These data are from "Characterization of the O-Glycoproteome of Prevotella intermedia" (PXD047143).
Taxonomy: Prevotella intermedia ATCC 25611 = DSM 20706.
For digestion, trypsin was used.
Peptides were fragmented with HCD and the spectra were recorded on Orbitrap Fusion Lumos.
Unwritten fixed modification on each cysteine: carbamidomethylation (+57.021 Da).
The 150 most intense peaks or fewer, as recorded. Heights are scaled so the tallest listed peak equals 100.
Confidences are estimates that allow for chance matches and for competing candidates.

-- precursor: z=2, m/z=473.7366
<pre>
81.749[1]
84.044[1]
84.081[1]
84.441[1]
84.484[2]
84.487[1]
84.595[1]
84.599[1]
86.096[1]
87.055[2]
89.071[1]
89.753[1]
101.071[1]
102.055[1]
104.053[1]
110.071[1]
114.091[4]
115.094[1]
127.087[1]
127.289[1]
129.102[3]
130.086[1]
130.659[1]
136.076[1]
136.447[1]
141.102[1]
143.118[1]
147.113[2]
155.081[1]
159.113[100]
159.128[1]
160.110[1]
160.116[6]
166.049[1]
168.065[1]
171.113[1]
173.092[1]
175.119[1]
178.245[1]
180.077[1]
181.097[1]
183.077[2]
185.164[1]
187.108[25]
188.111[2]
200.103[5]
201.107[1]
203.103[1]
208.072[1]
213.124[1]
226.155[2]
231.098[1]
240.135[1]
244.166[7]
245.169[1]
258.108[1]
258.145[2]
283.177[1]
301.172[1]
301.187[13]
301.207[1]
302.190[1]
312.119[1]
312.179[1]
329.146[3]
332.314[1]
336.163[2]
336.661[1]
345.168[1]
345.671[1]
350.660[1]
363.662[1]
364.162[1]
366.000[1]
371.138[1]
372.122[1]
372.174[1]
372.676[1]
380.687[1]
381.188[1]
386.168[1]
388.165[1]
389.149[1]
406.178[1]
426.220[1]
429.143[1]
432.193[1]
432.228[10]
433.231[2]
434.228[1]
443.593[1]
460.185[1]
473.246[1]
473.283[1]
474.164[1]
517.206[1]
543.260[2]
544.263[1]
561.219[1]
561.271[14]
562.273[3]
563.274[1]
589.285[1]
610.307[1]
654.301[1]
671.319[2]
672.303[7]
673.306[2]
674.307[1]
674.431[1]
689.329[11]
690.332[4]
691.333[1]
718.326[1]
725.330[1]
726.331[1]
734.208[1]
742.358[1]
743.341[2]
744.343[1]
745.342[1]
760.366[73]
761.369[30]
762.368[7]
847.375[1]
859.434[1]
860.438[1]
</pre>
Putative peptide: SVAQEMGPK, confident
Mass error: -0.3 ppm
Share of listed intensity explained: 90%
Protein: 3-oxoacyl-[acyl-carrier-protein] reductase (fabG, A0A2M8M3H7)
Position in protein: 169-177
Precursor neutral mass: 945.459 Da
Marked peaks:
mz,ion
84.044,imm E-H2O
84.081,imm K-NH3
101.071,imm Q
102.055,imm E
104.053,imm M
127.087,int(GP-CO)
129.102,y1-H2O
130.086,y1-NH3
143.118,int(VA-CO)
147.113,y1
155.081,int(GP)
159.113,a2
160.116,a2 isotope
171.113,int(VA)
187.108,b2
188.111,b2 isotope
200.103,int(AQ)
201.107,int(AQ) isotope
226.155,y2-H2O
240.135,b3-H2O
244.166,y2
245.169,y2 isotope
258.108,int(QE)
258.145,b3
283.177,y3-H2O
301.187,y3
302.190,y3 isotope
329.146,int(AQE)
336.163,y6-H2O^2+
336.661,y6-H2O^2+ isotope
345.168,y6^2+
345.671,y6^2+ isotope
371.138,int(QEM-H2O)
372.174,y7-NH3^2+
372.676,y7-NH3^2+ isotope
380.687,y7^2+
381.188,y7^2+ isotope
389.149,int(QEM)
432.228,y4
433.231,y4 isotope
460.185,int(AQEM)
543.260,y5-H2O
544.263,y5-H2O isotope
561.271,y5
562.273,y5 isotope
563.274,y5 2nd isotope
671.319,y6-H2O
672.303,y6-NH3
673.306,y6-NH3 isotope
674.307,y6-NH3 2nd isotope
689.329,y6
690.332,y6 isotope
691.333,y6 2nd isotope
742.358,y7-H2O
743.341,y7-NH3
744.343,y7-NH3 isotope
745.342,y7-NH3 2nd isotope
760.366,y7
761.369,y7 isotope
762.368,y7 2nd isotope
859.434,y8
860.438,y8 isotope